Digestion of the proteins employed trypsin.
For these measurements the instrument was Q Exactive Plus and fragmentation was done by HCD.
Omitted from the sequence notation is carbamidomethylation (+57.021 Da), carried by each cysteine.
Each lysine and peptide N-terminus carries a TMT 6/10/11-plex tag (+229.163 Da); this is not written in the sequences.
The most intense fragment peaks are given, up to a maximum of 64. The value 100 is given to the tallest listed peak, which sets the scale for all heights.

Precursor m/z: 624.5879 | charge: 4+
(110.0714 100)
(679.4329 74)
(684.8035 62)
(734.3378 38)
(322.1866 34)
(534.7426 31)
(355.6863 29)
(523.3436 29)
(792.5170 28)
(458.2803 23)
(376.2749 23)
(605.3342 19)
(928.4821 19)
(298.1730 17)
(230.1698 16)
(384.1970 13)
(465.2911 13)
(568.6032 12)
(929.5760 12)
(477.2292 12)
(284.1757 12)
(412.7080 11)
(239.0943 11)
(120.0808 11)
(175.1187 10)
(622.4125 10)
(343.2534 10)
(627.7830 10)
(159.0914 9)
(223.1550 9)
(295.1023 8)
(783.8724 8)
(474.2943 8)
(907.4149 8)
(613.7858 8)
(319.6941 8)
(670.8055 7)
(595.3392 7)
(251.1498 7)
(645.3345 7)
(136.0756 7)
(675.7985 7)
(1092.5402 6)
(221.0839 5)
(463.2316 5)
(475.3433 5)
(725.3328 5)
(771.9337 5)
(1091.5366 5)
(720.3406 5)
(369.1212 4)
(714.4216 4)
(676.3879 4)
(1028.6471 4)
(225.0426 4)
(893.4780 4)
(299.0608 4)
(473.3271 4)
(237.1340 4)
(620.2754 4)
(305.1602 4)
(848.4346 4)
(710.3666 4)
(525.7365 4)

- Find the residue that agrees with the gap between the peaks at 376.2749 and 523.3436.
  Here the gap is 147.0687, a match for phenylalanine (F) with its residue mass of 147.0684.

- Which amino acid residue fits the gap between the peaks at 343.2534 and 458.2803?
  The separation is 115.0269, consistent with aspartate (D) at residue mass 115.0269.

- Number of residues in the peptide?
  It has 18 residues.

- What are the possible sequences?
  {"LDHDGGEDWNVVHIGVFK": "fairly high, 90%"}

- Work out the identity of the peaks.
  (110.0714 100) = immonium H
(679.4329 74) = y4
(684.8035 62) = b10²⁺
(734.3378 38) = b11²⁺
(322.1866 34) = ?
(534.7426 31) = b8²⁺
(355.6863 29) = b4²⁺
(523.3436 29) = y2
(792.5170 28) = y5
(458.2803 23) = b2
(376.2749 23) = y1
(605.3342 19) = ?
(928.4821 19) = ?
(298.1730 17) = b3²⁺
(230.1698 16) = whole tag
(384.1970 13) = b5²⁺
(465.2911 13) = y6²⁺
(568.6032 12) = b13³⁺
(929.5760 12) = y6
(477.2292 12) = b7²⁺
(284.1757 12) = ?
(412.7080 11) = b6²⁺
(239.0943 11) = ?
(120.0808 11) = immonium F
(175.1187 10) = ?
(622.4125 10) = y3
(343.2534 10) = b1
(627.7830 10) = b9²⁺
(159.0914 9) = immonium W
(223.1550 9) = int HI-CO
(295.1023 8) = ?
(783.8724 8) = b12²⁺
(474.2943 8) = ?
(907.4149 8) = ?
(613.7858 8) = ?
(319.6941 8) = ?
(670.8055 7) = ?
(595.3392 7) = b3
(251.1498 7) = int HI
(645.3345 7) = ?
(136.0756 7) = ?
(675.7985 7) = b10-H2O²⁺
(1092.5402 6) = ?
(221.0839 5) = ?
(463.2316 5) = ?
(475.3433 5) = ?
(725.3328 5) = b11-H2O²⁺
(771.9337 5) = y11²⁺
(1091.5366 5) = ?
(720.3406 5) = ?
(369.1212 4) = ?
(714.4216 4) = y10²⁺
(676.3879 4) = ?
(1028.6471 4) = y7
(225.0426 4) = ?
(893.4780 4) = y14²⁺
(299.0608 4) = ?
(473.3271 4) = ?
(237.1340 4) = int VH
(620.2754 4) = ?
(305.1602 4) = ?
(848.4346 4) = ?
(710.3666 4) = b4
(525.7365 4) = b8-H2O²⁺
Apparently also in the isolation window: LMMPPEFR, charge 2, m/z 625.34; its peaks: y1 175.1187, y2 322.1866, b2 474.2943, b3 605.3342, y5 645.3345, y7 907.4149, b6 928.4821